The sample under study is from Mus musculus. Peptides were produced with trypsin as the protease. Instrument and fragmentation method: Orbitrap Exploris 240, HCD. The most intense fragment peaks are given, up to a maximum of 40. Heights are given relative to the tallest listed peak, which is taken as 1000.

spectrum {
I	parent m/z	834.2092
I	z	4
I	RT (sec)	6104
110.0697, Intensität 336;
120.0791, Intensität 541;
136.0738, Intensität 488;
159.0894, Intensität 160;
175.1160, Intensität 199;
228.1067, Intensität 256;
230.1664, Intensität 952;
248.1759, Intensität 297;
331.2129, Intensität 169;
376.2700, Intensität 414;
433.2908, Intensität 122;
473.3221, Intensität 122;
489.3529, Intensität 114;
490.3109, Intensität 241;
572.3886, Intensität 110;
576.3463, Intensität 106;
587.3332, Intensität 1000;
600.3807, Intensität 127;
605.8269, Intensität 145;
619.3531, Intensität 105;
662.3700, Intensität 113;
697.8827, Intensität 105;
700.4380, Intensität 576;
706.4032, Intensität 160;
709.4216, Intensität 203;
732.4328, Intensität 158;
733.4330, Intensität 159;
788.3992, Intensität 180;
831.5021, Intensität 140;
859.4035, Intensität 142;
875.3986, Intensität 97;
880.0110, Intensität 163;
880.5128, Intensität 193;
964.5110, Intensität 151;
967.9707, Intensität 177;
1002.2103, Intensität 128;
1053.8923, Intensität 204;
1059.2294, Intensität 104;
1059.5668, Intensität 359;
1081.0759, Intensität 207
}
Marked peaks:
m/z 376.2700: y1 +K[+229.1629]
m/z 490.3109: y2 +N
m/z 619.3531: y3 +E
m/z 732.4328: y4 +L
m/z 831.5021: y5 +V
m/z 587.3332: y8^2 +ARD
m/z 788.3992: y12^2
m/z 967.9707: y15^2 +LMD
m/z 331.2129: b1 +[+229.1629]-T
m/z 600.3807: b4 +IGV
m/z 700.4380: b9^2
m/z 880.0110: b12^2 +LMD
m/z 1081.0759: b16^2
m/z 473.3221: a3
m/z 572.3886: a4
m/z 230.1664: cleaved tag
m/z 880.5128: b12^2 M+1
Shortlist: {"[+229.1629]-TIGVITK[+229.1629]LDLMDEGTDARDVLENK[+229.1629]": 0.90}
Molecular formula: C136[13C]12H252N33[15N]3O47S
Observed mass: 3332.808 Da
Order not fixed by the main ion series: I2-V4, I5-D9, L10-D12, E13-D16, A17-D19